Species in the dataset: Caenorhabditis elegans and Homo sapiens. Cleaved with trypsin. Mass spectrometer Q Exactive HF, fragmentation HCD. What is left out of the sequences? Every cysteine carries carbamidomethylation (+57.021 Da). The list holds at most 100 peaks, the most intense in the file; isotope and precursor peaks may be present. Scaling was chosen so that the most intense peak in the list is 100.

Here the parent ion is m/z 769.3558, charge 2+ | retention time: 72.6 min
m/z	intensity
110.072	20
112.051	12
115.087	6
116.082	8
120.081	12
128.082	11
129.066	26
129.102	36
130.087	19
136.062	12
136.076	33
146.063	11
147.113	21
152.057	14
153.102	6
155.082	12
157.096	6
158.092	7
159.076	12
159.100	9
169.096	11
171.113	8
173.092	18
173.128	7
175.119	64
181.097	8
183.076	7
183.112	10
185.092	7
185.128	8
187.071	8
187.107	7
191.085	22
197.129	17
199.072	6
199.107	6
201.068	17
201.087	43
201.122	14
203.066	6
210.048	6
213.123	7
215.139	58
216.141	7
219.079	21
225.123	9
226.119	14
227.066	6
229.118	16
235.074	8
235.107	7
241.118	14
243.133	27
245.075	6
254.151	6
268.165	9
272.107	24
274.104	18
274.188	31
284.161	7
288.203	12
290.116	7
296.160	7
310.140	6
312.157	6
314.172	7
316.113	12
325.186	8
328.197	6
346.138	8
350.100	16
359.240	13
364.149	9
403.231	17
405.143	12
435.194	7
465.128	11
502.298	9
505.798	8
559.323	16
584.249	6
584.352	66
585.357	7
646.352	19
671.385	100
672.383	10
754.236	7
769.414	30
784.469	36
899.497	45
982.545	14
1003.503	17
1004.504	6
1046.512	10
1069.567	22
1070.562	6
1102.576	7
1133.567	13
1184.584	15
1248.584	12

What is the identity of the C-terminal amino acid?
That is arginine (R).

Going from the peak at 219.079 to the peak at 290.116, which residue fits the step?
The separation is 71.037, consistent with alanine (A) at residue mass 71.037.

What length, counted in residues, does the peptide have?
14 residues in total.

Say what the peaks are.
175.119 (y1+ +R) | 288.203 (y2+ +I) | 359.240 (y3+ +A) | 584.352 (y5+ +PQ) | 671.385 (y6+ +S) | 784.469 (y7+ +I) | 899.497 (y8+ +D) | 1046.512 (y9+ +M[+15.9949]) | 1133.567 (y10+ +S) | 1248.584 (y11+ +D) | 219.079 (b2+ +MS) | 290.116 (b3+ +A) | 405.143 (b4+ +D) | 754.236 (b7+ +SM[+15.9949]D) | 158.092 (y1-NH3+) | 1069.567 (y10-CH4SO+) | 1184.584 (y11-CH4SO+) | 201.068 (b2-H2O+) | 272.107 (b3-H2O+) | 191.085 (a2+) | 274.104 (SAD internal) | 350.100 (DSM[+15.9949] internal) | 465.128 (DSM[+15.9949]D internal) | 585.357 (y5+ 13C) | 672.383 (y6+ 13C) | 1070.562 (y10-CH4SO+ 13C)

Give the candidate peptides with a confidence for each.
  MSADSM[+15.9949]DISPQAIR (99%)

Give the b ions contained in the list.
b2, b3, b4 and b7.

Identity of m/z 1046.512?
The ion y9+ gives the peak at m/z 1046.512; it corresponds to the last 9 residues (MDISPQAIR), charge 1+.

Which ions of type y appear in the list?
y1, y2, y3, y5, y6, y7, y8, y9, y10 and y11.

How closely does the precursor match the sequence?
m/z calculated: 769.3529. Resulting error: +3.8 ppm.